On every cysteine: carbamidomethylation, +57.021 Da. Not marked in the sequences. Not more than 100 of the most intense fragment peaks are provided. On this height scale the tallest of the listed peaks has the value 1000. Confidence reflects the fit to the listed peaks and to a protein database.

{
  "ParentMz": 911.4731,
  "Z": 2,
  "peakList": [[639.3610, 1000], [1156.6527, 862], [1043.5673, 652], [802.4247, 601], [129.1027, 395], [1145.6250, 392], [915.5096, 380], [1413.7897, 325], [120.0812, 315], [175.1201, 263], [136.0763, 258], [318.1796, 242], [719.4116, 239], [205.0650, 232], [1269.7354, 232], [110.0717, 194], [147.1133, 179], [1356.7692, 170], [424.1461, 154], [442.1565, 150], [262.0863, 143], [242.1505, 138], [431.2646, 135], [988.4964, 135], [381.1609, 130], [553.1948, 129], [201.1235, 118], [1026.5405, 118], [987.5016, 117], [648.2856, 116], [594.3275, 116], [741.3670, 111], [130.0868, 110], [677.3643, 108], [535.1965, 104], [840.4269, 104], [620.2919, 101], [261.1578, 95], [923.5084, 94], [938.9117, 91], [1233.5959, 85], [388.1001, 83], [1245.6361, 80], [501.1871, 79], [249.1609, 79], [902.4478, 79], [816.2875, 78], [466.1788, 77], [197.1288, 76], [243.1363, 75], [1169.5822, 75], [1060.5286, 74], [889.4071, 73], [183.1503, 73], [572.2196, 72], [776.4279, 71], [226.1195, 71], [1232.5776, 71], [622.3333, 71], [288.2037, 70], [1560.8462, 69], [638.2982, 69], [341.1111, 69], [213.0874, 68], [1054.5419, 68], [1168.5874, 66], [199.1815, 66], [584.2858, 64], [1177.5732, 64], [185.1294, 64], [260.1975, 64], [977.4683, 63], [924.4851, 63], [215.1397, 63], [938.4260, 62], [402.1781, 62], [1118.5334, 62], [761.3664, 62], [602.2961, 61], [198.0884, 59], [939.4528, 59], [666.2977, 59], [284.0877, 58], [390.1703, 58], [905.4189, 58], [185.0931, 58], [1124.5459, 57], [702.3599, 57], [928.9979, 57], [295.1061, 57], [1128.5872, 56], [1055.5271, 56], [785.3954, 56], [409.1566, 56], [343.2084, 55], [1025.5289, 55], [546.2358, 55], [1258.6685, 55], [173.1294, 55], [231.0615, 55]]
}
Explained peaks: 175.1201 -> y1 +R; 639.3610 -> y7; 802.4247 -> y8 +Y; 915.5096 -> y9 +L; 1043.5673 -> y10 +Q; 1156.6527 -> y11 +I; 1269.7354 -> y12 +I; 1356.7692 -> y13 +S; 1413.7897 -> y14 +G; 205.0650 -> b2 +M(+15.99)G; 262.0863 -> b3 +G; 409.1566 -> b4 +F; 466.1788 -> b5 +G; 666.2977 -> b7 +SI; 622.3333 -> y7-NH3; 785.3954 -> y8-NH3; 1026.5405 -> y10-NH3; 198.0884 -> b3-CH4SO; 402.1781 -> b5-CH4SO; 535.1965 -> b6-H2O; 602.2961 -> b7-CH4SO; 648.2856 -> b7-H2O; 761.3664 -> b8-H2O; 381.1609 -> a4; 638.2982 -> a7; 173.1294 -> internal SI-CO; 197.1288 -> internal PV; 201.1235 -> internal SI; 242.1505 -> internal IQ; 120.0812 -> Imm-F; 136.0763 -> Imm-Y
Putative IDs:
1. M(+15.99)GGFGSIIQLYPGGGPVR: very high, 99%
Formula: C82H128N22O23S | Mass error: +4.0 ppm | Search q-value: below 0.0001 | Organism: Homo sapiens | Precursor neutral mass: 1820.932 Da | Order taken from the database: M1-G2, P12-V17

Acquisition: Sampled organism(s): Homo sapiens. Cells grown 72 h, crosslinked with DTBP, lysed in RIPA, cell bodies washed off, adhesion complexes scraped, acetone-precipitated, in-gel trypsin digested; nanoLC-MS/MS (UltiMate 3000, Q Exactive HF, 60 min gradient), Mascot/Scaffold spectral counting. The sample: material: integrin adhesion complexes from keratinocytes; time: 72 h culture; extract: DTBP-crosslinked integrin adhesion complex isolation, in-gel trypsin digestion. The protease here was trypsin. The data come from Q Exactive HF.